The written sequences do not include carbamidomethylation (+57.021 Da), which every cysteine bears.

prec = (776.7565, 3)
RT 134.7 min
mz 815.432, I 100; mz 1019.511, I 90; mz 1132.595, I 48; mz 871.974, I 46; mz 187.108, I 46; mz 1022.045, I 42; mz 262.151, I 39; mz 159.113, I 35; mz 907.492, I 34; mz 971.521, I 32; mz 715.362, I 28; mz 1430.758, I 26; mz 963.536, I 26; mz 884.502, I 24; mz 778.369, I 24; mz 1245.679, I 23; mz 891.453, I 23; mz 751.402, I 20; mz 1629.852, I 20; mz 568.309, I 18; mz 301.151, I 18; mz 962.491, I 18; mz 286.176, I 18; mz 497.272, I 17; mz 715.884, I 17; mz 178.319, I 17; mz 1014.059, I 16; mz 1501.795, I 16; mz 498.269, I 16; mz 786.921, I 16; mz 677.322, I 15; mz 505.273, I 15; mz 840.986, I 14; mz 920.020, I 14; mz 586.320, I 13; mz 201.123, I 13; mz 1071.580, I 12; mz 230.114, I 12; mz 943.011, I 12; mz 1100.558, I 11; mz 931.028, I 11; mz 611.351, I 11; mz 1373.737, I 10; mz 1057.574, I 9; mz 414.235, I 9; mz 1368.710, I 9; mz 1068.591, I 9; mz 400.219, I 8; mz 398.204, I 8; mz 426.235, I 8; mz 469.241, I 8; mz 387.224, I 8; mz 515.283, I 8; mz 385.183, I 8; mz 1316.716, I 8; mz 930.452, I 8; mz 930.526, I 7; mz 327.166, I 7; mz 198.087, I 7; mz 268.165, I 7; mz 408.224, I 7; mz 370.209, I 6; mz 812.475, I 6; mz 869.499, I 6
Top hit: SVVTGAAIGAAGGALLGALTGDKDSR
Posterior probability: 50%
Alternatives: SVVTGAALGAAGGALLGALTGDKDSR [50%]
Mass alone cannot separate the I and L versions.
Peak annotations (top candidate): y2 (262.151), y4 (505.273), y6 (677.322), y7 (778.369), y8 (891.453), y9 (962.491), y10 (1019.511), y11 (1132.595), y12 (1245.679), y13 (1316.716), y14 (1373.737), y15 (1430.758), y15²⁺ (715.884), y16 (1501.795), y16²⁺ (751.402), y17²⁺ (786.921), y18 (1629.852), y18²⁺ (815.432), y19²⁺ (871.974), y20²⁺ (907.492), y21²⁺ (943.011), y22²⁺ (971.521), y23²⁺ (1022.045), y24²⁺ (1071.580), b2 (187.108), b3 (286.176), b4 (387.224), b6 (515.283), b7 (586.320), b3-H2O (268.165), b5-H2O (426.235), b6-H2O (497.272), b7-H2O (568.309), a2 (159.113), VT internal (201.123), TGA internal (230.114), GDK internal (301.151)

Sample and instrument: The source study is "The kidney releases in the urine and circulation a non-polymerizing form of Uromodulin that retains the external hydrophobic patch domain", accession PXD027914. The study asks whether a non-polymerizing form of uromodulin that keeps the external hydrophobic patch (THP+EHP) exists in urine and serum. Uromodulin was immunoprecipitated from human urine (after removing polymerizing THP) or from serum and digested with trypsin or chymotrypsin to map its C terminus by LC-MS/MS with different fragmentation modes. The sample: organism: Homo sapiens; method: Orbitrap Fusion Lumos, trypsin digest, EThcD. The proteins had been digested by trypsin. These are HCD spectra.